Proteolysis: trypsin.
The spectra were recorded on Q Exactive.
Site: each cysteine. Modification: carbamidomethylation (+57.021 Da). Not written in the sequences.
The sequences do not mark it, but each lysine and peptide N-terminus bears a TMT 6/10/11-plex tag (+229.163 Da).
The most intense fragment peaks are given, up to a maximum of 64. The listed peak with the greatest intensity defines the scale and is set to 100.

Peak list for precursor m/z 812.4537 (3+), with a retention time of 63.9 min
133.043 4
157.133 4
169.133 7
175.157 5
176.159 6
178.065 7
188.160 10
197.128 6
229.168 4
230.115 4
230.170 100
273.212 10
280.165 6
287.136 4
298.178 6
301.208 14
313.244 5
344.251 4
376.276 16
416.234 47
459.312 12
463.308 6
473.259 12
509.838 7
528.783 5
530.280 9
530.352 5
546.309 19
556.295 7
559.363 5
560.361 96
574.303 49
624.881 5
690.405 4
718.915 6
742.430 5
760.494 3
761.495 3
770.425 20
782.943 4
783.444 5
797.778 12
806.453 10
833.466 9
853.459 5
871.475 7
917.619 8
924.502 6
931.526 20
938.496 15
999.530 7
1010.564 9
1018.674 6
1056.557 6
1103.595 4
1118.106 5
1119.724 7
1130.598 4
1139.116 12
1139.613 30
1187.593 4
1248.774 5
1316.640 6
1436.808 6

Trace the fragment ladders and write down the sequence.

With m/z 812.4537 and charge 3+, the precursor has a neutral mass of 2434.339 Da.

The y-ion series, read from the C-terminus, with a start of 19.018 (water plus a proton):
y1 376.276: +357.258 = K(+229.16)
y2 463.308: +87.032 = S
y3 560.361: +97.053 = P
y4 917.619: +357.258 = K(+229.16)
y5 1018.674: +101.055 = T
y6 1119.724: +101.050 = T
Going from the last y ion to the whole peptide (MH+): 1315.62 = residues not identified by this step

Reading from the N-terminal end, the b series starts at a proton (1.007):
b1 301.208: +300.201 = A with the terminal +229.16
b2 416.234: +115.026 = D
b3 473.259: +57.025 = G
b4 574.303: +101.044 = T
b6 770.425: +196.122 = a gap that may be P + V (this step gives no order)
b7 871.475: +101.050 = T
b8 999.530: +128.055 = Q
b9 1056.557: +57.027 = G
b10 1187.593: +131.036 = M
b11 1316.640: +129.047 = E

What the steps support is ADGT<gap 196.122>TQGMETTKPSK; they leave the rest open.

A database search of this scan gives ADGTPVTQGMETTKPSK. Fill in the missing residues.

The gap of 196.122 is PV, calculated 196.121.
The peptide's calculated mass is 2434.335 Da.

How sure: confident, 99%
Interpreted peaks:
  230.170 whole tag
  560.361 y3
  574.303 b4
  416.234 b2
  931.526 y13++
  770.425 b6
  546.309 a4
  376.276 y1
  938.496 b14++
  301.208 b1
  459.312 y4++
  473.259 b3
  273.212 a1
  806.453 prec-H2O+++
  1010.564 y15++
  833.466 y11++
  917.619 y4
  556.295 b4-H2O
  169.133 internal-PV-CO
  509.838 y5++
  1119.724 y6
  999.530 b8
  871.475 b7
  718.915 y9++
  1436.808 y9
  1056.557 b9
  1316.640 b11
  298.178 internal-TPV
  1018.674 y5
  197.128 internal-PV
  463.308 y2
  280.165 internal-TPV-H2O
  742.430 a6
  624.881 y7++
  853.459 b7-H2O
  783.444 y10++ 13C
  230.115 internal-TQ
  1187.593 b10
  287.136 internal-TQG
  782.943 y10++
  690.405 y8++